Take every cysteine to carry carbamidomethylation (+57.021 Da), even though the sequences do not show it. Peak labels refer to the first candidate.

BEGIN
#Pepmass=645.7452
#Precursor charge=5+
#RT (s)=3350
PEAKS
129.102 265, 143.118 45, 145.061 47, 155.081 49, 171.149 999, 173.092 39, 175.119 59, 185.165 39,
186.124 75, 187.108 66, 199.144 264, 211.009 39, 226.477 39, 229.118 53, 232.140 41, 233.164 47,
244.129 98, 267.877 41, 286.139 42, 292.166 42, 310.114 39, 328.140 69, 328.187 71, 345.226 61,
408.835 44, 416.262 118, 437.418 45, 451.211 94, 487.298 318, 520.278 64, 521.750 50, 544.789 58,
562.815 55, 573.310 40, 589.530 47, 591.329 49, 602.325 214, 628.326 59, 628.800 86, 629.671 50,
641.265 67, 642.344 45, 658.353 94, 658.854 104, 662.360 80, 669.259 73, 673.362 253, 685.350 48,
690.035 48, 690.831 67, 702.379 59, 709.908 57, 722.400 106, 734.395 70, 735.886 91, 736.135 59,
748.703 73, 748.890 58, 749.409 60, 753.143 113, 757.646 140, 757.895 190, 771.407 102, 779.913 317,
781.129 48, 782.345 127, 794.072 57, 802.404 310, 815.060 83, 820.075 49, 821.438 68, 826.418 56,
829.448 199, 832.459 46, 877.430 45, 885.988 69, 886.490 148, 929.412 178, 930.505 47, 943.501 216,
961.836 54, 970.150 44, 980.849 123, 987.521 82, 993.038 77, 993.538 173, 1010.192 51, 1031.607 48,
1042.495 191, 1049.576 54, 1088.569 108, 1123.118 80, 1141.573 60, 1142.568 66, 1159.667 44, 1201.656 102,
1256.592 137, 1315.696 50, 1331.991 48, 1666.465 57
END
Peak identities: a(2) = 171.15, y(5) = 487.30, y(15)++ = 779.91, y(8) = 802.40, b(2) = 199.14, y(7) = 673.36, y(18)++ = 943.50, y(6) = 602.33, y(16)++ = 829.45, y(19)++ isotope = 993.54, y(4) = 416.26, y(11) = 1088.57, y(14)++ = 722.40, y(13)++ isotope = 658.85, y(15)-NH3++ = 771.41, y(12) = 1201.66, int. DK = 244.13, y(13)++ = 658.35, y(10) = 987.52, y(19)+++ = 662.36, y(21)++ = 1123.12, y(19)++ = 993.04, int. GK = 186.12, int. LVD = 328.19, y(17)++ = 885.99, int. VS = 187.11, y(15)+++ = 520.28, y(3) = 345.23, y(1) = 175.12, y(11)++ = 544.79, y(20)++ = 1049.58, int. DL = 229.12, y(13) = 1315.70, int. SG = 145.06, y(9) = 930.51, y(23)+++ = 832.46, p-NH3^5 = 642.34, y(2) = 232.14
Leading candidate: VVSGGTDNHLFLVDLVDKNLTGKEADAALGR (prob. 99%)
Calculated monoisotopic mass: 3223.6837 Da; Mass error: +1.8 ppm; Intensity explained: 54%; Cleavages seen: 23 of 30; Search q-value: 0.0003; Taxon: Escherichia coli; Order taken from the database: S3-N8, H9-L10

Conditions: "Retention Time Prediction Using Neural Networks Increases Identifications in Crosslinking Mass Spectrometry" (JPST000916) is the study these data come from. Source organism: Escherichia coli. Conditions of this sample: material: Fanconi anaemia monoubiquitin ligase complex; extract: SCX fractionation; fraction: SCX 25 to 28. The proteins underwent trypsin digestion. MS used: Q Exactive.